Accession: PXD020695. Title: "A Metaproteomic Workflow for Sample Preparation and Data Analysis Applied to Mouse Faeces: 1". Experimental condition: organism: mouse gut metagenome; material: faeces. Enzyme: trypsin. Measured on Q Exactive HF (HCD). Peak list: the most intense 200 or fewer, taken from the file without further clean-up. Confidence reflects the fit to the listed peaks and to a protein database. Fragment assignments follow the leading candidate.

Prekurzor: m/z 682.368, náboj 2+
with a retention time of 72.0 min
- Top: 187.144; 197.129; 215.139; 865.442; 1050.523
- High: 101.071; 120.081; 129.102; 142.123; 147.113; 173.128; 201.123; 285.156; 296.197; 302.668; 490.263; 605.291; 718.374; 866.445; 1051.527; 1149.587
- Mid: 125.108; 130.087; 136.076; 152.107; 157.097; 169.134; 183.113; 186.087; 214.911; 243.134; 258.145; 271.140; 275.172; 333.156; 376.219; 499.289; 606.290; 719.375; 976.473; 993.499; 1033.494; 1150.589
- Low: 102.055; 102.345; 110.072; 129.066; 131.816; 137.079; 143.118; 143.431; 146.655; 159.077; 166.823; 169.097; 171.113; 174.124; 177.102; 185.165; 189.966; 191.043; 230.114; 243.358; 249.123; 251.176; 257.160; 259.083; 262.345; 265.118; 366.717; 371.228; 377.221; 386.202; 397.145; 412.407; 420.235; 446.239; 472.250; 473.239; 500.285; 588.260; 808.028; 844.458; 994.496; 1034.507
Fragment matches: [(147.113, "y(1) +K"), (275.172, "y(2) +Q"), (376.219, "y(3) +T"), (490.263, "y(4) +N"), (605.291, "y(5) +D"), (718.374, "y(6) +L"), (865.442, "y(7) +F"), (993.499, "y(8) +Q"), (1050.523, "y(9) +G"), (1149.587, "y(10) +V"), (215.139, "b(2) +LT"), (371.228, "b(4) +VG"), (499.289, "b(5) +Q"), (129.102, "y(1)-H2O"), (130.087, "y(1)-NH3"), (257.160, "y(2)-H2O"), (258.145, "y(2)-NH3"), (472.250, "y(4)-H2O"), (473.239, "y(4)-NH3"), (588.260, "y(5)-NH3"), (976.473, "y(8)-NH3"), (1033.494, "y(9)-NH3"), (197.129, "b(2)-H2O"), (296.197, "b(3)-H2O"), (187.144, "a(2)"), (157.097, "VG internal"), (173.128, "TV-CO internal"), (183.113, "TV-H2O internal"), (186.087, "GQ internal"), (201.123, "TV internal"), (230.114, "TQ internal"), (285.156, "VGQ internal"), (333.156, "GQF internal"), (386.202, "TVGQ internal"), (446.239, "GQFL internal"), (101.071, "immonium Q"), (120.081, "immonium F"), (377.221, "y(3) 13C"), (606.290, "y(5) 13C"), (719.375, "y(6) 13C"), (866.445, "y(7) 13C"), (994.496, "y(8) 13C"), (1051.527, "y(9) 13C"), (1150.589, "y(10) 13C")]
Proposed peptide: LTVGQFLDNTQK
P(correct): 0.99
Modifications: none | Formula: C60H98N16O20 | Calculated monoisotopic mass: 1362.7143 Da | Cleavages seen: 10 of 11